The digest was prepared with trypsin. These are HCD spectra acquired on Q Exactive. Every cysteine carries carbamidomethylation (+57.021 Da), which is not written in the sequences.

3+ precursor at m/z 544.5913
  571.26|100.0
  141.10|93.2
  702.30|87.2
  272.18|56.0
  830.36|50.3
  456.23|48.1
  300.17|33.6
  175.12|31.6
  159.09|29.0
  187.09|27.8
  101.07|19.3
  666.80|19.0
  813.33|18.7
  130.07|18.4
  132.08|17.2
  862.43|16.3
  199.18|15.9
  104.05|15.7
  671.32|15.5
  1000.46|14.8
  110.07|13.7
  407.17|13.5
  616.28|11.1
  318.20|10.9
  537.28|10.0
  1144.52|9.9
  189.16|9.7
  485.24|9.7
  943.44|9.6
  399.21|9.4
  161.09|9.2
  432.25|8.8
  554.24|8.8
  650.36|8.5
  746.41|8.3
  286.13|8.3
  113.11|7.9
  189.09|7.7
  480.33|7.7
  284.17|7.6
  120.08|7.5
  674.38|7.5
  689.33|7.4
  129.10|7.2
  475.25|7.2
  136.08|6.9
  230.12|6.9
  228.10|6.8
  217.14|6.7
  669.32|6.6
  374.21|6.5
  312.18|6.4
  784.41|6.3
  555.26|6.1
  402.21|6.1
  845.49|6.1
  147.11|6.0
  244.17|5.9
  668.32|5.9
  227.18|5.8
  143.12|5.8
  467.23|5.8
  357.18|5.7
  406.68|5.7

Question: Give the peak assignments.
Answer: {"175.12": "y1 +R", "312.18": "y2 +H", "399.21": "y3 +S", "456.23": "y4 +G", "571.26": "y5 +N[+0.9840]", "286.13": "y5++", "702.30": "y6 +M", "830.36": "y7 +Q", "943.44": "y8 +L", "1000.46": "y9 +G", "1144.52": "y11 +GS", "616.28": "y12++ +S", "666.80": "y13++ +T", "300.17": "b2 +LW", "689.33": "b7", "813.33": "y7-NH3", "406.68": "y7-H2O++", "407.17": "y7-NH3++", "671.32": "b7-H2O", "272.18": "a2", "161.09": "int. TS-CO", "189.09": "int. TS", "101.07": "Imm-Q", "104.05": "Imm-M", "110.07": "Imm-H", "159.09": "Imm-W"}

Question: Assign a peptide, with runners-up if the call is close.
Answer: LWTSGSGLQMN[+0.9840]GSHR, probability 0.99

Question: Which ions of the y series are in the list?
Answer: y1, y2, y3, y4, y5, y6, y7, y8, y9, y11, y12 and y13.